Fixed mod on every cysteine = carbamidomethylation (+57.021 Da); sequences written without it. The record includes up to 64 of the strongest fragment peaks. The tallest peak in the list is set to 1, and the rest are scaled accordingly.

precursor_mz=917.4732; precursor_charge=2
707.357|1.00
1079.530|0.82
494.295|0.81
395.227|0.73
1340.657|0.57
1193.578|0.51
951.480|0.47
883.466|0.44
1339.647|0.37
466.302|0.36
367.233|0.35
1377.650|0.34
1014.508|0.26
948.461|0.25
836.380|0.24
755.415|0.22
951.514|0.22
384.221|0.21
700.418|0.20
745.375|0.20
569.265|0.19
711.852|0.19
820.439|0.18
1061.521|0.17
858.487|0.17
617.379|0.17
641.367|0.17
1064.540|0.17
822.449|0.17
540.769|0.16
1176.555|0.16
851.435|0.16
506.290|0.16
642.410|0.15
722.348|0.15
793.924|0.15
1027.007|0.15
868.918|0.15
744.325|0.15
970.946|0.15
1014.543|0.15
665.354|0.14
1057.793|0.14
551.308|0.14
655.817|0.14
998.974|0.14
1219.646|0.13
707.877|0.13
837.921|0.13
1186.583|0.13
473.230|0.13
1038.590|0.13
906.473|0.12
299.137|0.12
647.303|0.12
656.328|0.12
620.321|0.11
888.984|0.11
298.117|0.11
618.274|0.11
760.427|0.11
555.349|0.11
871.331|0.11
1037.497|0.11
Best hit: [-17.0265]-QLGIVFNQMISDSAVTK (low) / [-17.0265]-QLGLVFNQMISDSAVTK (low)
The sequence fits with Ile and with Leu.
Explained peaks for the first candidate: 367.233 = a_4 | 395.227 = b_4 | 466.302 = a_5 | 494.295 = b_5 | 620.321 = y_6 | 641.367 = b_6 | 707.357 = y_7 | 711.852 = y_13-NH3++ | 755.415 = b_7 | 820.439 = y_8 | 883.466 = b_8 | 951.480 = y_9 | 1014.508 = b_9 | 1061.521 = y_10-H2O | 1079.530 = y_10 | 1176.555 = y_11-NH3 | 1193.578 = y_11 | 1340.657 = y_12

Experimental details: The proteins had been digested by trypsin. Spectra were acquired on timsTOF Pro.